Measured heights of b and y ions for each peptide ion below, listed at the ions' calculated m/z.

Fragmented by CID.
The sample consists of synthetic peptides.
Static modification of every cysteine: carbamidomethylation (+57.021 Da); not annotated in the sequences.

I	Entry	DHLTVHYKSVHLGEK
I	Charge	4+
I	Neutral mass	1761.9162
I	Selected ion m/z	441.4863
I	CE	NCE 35
127.0502: 1 [b2++], 147.1128: 77 [y1], 167.0921: 6 [y3++], 195.1115: 16 [y5+++], 223.6341: 45 [y4++],
228.1343: 10 [y6+++], 234.1161: 14 [b4++], 235.1223: 70 [b6+++], 253.0931: 132 [b2], 257.1450: 13 [y7+++],
276.1554: 25 [y2], 289.4767: 3 [b7+++], 292.1635: 84 [y5++], 299.8433: 17 [y8+++], 332.1750: 16 [b8+++],
333.1768: 146 [y3], 352.1797: 104 [b6++], 354.1977: 62 [y9+++], 361.1857: 17 [b9+++], 366.1772: 66 [b3],
385.2138: 100 [y7++], 394.2085: 30 [b10+++], 399.8840: 169 [y10+++], 432.9068: 1000 [y11+++], 433.7114: 363 [b7++],
446.2609: 108 [y4], 449.2613: 63 [y8++], 466.5894: 196 [y12+++], 477.5895: 115 [b12+++], 504.2841: 689 [y13+++],
530.7929: 299 [y9++], 539.6108: 490 [b14+++], 541.2749: 49 [b9++], 549.9704: 63 [y14+++], 566.2933: 46 [b5],
583.3198: 37 [y5], 590.8091: 32 [b10++], 599.3224: 81 [y10++], 648.8566: 43 [y11++], 659.3386: 31 [b11++],
682.3882: 58 [y6], 699.3804: 37 [y12++], 703.3522: 20 [b6], 744.3913: 9 [b13++], 755.9225: 1 [y13++],
769.4203: 47 [y7], 866.4155: 2 [b7], 897.5153: 5 [y8]
//

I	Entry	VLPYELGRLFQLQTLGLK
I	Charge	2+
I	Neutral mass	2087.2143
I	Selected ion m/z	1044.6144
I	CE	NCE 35
310.2125: 8 [b3], 317.2183: 223 [y3], 430.3024: 322 [y4], 473.2758: 21 [b4], 521.3082: 26 [b9++],
524.3135: 9 [y9++], 531.3501: 544 [y5], 580.8555: 22 [y10++], 602.3184: 154 [b5], 658.8717: 72 [b11++],
658.9061: 72 [y11++], 659.4086: 462 [y6], 687.4168: 116 [y12++], 715.4025: 631 [b6], 715.4138: 631 [b12++],
743.9589: 256 [y13++], 772.4240: 705 [b7], 772.4927: 705 [y7], 779.4431: 30 [b13++], 808.4802: 220 [y14++],
886.5089: 107 [b15++], 890.0118: 20 [y15++], 900.5513: 377 [y8], 915.0197: 253 [b16++], 928.5251: 613 [b8],
995.0802: 159 [y17++], 1047.6198: 63 [y9], 1160.7037: 362 [y10], 1188.6776: 764 [b10], 1316.7361: 1000 [b11],
1316.8049: 1000 [y11], 1373.8263: 345 [y12], 1429.8202: 888 [b12], 1486.9104: 203 [y13], 1557.8788: 627 [b13],
1615.9530: 141 [y14], 1658.9265: 235 [b14], 1772.0105: 362 [b15], 1779.0164: 39 [y15], 1829.0320: 168 [b16],
1876.0691: 140 [y16], 1942.1161: 123 [b17]
//

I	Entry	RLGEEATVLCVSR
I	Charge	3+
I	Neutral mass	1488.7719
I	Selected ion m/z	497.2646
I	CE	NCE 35
164.1106: 1 [b3++], 175.1190: 77 [y1], 181.1133: 3 [y3++], 261.1287: 588 [y4++], 262.1510: 213 [y2],
270.1924: 5 [b2], 293.1532: 11 [b5++], 317.6707: 278 [y5++], 327.2139: 15 [b3], 328.6718: 32 [b6++],
361.2194: 237 [y3], 367.2049: 145 [y6++], 379.1956: 173 [b7++], 417.7287: 147 [y7++], 428.7298: 485 [b8++],
453.2473: 105 [y8++], 456.2565: 59 [b4], 485.2718: 789 [b9++], 521.2501: 872 [y4], 565.2872: 270 [b10++],
582.2899: 16 [y10++], 585.2991: 65 [b5], 614.8214: 461 [b11++], 634.3341: 1000 [y5], 656.3362: 88 [b6],
658.3373: 365 [b12++], 667.3427: 41 [y12++], 733.4025: 123 [y6], 757.3839: 139 [b7], 834.4502: 31 [y7],
856.4523: 220 [b8], 905.4873: 4 [y8], 969.5364: 35 [b9], 1129.5670: 1 [b10]
//

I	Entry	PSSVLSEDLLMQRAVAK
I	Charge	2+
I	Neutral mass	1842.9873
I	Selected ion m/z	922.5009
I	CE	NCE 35
272.1241: 27 [b3], 317.2183: 109 [y3], 371.1925: 134 [b4], 388.2554: 77 [y4], 484.2766: 282 [b5],
515.3155: 31 [y9++], 544.3566: 300 [y5], 571.3086: 221 [b6], 637.3503: 56 [y11++], 672.4152: 327 [y6],
680.8663: 135 [y12++], 700.3512: 135 [b7], 728.8768: 237 [b13++], 764.3954: 677 [b14++], 803.4556: 666 [y7],
813.9296: 469 [b15++], 815.3781: 784 [b8], 830.4586: 227 [y15++], 849.4482: 421 [b16++], 873.9745: 249 [y16++],
916.5397: 248 [y8], 928.4622: 222 [b9], 1029.6238: 1000 [y9], 1041.5463: 168 [b10], 1144.6506: 435 [y10],
1172.5868: 41 [b11], 1273.6932: 374 [y11], 1300.6454: 114 [b12], 1360.7253: 551 [y12], 1456.7465: 204 [b13],
1473.8093: 319 [y13], 1527.7836: 184 [b14], 1572.8778: 48 [y14], 1626.8519: 296 [b15], 1697.8890: 86 [b16]
//